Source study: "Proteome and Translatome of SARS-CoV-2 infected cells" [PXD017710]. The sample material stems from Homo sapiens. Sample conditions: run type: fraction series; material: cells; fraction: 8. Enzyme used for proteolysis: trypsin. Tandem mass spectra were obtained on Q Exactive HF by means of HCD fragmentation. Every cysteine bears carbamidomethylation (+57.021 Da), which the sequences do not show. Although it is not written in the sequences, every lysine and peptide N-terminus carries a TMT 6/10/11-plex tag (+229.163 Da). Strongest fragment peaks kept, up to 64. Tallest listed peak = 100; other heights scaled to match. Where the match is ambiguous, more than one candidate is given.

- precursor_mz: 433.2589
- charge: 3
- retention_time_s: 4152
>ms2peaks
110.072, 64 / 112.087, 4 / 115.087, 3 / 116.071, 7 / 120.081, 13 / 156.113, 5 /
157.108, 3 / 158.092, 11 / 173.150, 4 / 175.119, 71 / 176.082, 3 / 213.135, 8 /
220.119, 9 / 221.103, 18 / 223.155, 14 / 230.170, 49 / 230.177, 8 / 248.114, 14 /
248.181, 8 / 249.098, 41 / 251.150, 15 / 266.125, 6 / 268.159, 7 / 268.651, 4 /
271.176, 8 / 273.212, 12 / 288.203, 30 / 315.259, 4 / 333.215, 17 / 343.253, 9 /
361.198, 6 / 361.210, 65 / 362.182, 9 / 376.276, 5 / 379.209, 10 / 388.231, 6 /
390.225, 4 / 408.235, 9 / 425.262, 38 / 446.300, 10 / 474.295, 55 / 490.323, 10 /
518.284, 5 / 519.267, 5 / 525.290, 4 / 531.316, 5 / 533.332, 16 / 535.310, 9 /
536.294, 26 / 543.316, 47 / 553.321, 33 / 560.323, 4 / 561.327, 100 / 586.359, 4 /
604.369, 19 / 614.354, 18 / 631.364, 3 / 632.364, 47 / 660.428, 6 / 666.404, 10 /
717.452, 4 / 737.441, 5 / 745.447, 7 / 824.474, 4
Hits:
1. MLSALQHLR	99%
Theoretical neutral mass: 1296.7539 Da
Share of listed intensity explained: 78%
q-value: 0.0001
Protein: F-box/LRR-repeat protein 18 (FBXL18, Q96ME1)
Observed mass: 1296.755 Da
Matched peaks: 561.327 is b3; 175.119 is y1; 361.210 is b1; 110.072 is H immonium; 474.295 is b2; 230.170 is intact tag; 632.364 is b4; 543.316 is b3-H2O; 425.262 is y3; 553.321 is y4; 288.203 is y2; 536.294 is y4-NH3; 604.369 is a4; 614.354 is b4-H2O; 333.215 is a1; 533.332 is a3; 251.150 is int HL; 223.155 is int HL-CO; 158.092 is y1-NH3; 666.404 is y5; 446.300 is a2; 379.209 is int LQH; 408.235 is y3-NH3; 535.310 is y4-H2O; 271.176 is y2-NH3; 213.135 is y3²⁺; 745.447 is b5; 266.125 is int QH; 737.441 is y6; 717.452 is a5; 112.087 is R-NH3 immonium; 268.651 is y4-NH3²⁺; 824.474 is y7; 157.108 is y1-H2O